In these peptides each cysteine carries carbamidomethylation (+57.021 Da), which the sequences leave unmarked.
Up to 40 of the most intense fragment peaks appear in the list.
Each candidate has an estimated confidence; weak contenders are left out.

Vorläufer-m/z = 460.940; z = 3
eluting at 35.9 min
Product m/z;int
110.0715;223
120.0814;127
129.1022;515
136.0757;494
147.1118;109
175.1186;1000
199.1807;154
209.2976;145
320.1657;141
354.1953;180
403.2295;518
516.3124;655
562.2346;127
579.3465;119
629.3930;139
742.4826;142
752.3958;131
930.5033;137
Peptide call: GKTHSQLLIIDR
Est. probability: 90%
Also possible: none
Molecular formula: C60H105N19O18
Intensity explained: 58%
Bonds covered: 5 of 11
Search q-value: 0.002
Protein match: Syntaxin-binding protein 3 (STXBP3, O00186)
Organism: Homo sapiens
Measured neutral mass: 1379.798 Da
Residues the ladder does not order: G1-Q6, I10-D11
Fragment ions: imm H 110.07 | y1 175.12 | b6++ 320.17 | y3 403.23 | y4 516.31 | y5 629.39 | y6 742.48 | b7 752.40

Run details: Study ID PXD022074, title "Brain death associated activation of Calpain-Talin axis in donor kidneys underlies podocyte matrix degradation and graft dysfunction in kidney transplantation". organism=Homo sapiens. Conditions of this sample: run type: fraction series; material: kidney cortex biopsy, pooled; fraction: gel slice 11. Proteins were digested with trypsin. Data were collected on Q Exactive HF.